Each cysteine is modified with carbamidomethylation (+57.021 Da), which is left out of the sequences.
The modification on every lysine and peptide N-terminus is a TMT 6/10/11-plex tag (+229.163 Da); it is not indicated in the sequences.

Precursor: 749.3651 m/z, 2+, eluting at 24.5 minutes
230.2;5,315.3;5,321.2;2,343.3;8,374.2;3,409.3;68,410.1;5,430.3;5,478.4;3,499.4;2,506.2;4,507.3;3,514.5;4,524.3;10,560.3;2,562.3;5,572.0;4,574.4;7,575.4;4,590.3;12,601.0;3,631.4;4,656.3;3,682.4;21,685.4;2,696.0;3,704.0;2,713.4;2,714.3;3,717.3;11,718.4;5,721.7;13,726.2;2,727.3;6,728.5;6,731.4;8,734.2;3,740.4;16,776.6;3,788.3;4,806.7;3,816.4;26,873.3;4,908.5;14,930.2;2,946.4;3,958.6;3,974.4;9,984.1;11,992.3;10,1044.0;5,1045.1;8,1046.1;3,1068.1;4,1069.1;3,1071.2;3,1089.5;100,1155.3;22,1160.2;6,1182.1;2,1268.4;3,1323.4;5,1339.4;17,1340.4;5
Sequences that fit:
1. ISCPEGTN(deam)AYR	99%
Intensity explained: 61%
Backbone bonds with an ion: 7 of 10
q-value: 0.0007
Observed mass: 1496.716 Da
Peak identities: 315.3 is a1, 321.2 is y2-NH3, 343.3 is b1, 409.3 is y3, 410.1 is y3 isotope, 430.3 is b2, 506.2 is y4-H2O, 524.3 is y4, 562.3 is a3, 590.3 is b3, 682.4 is y6, 740.4 is prec-H2O 2+, 816.4 is b5, 873.3 is b6, 908.5 is y8, 974.4 is b7, 1089.5 is b8, 1155.3 is y10

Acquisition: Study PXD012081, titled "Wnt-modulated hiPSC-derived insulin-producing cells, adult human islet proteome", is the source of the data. The sample was obtained from Homo sapiens. The sample: run type: fraction series; material: hiPSC-derived pancreatic endocrine cells and adult pancreatic islets (mixed in TMT pool); extract: basic pH reversed-phase peptide fraction. Protein cleavage by trypsin. Tandem mass spectra were obtained on Orbitrap Fusion by means of CID fragmentation. Fragment m/z values are accurate only to about 0.5.